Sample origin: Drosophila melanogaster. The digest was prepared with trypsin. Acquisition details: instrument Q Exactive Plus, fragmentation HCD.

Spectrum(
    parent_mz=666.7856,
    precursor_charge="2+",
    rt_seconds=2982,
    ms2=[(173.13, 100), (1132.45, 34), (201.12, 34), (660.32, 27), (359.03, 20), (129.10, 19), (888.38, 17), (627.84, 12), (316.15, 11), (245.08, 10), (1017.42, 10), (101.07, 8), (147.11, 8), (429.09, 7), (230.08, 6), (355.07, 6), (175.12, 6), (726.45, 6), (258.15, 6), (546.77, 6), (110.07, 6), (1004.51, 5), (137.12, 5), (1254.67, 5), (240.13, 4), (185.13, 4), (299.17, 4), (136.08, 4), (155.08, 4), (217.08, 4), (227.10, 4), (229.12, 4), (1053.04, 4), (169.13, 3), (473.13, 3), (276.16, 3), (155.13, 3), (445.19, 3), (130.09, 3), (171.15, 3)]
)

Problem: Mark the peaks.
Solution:
129.10	y1-H2O
130.09	y1-NH3
147.11	y1
173.13	a2
201.12	b2
217.08	DE-CO internal
229.12	LD internal
245.08	DE internal
258.15	y2-H2O
276.16	y2
316.15	b3
445.19	b4
473.13	DEC(+125.05) internal
660.32	y6
888.38	y7
1017.42	y8
1132.45	y9

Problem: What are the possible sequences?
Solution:
- SLDEC(+125.05)PSAEEK (0.99)

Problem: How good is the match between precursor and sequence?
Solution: The computed m/z is 666.7848; the error is therefore +1.2 ppm.

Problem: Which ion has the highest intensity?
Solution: Identity of m/z 173.13: a2 - the first 2 residues (SL), charge 1+, minus CO.

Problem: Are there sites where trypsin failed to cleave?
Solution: No missed cleavages.

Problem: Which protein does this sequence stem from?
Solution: GH01188p (Dmel\CG5886, Q9VBL3), residues 28 to 38.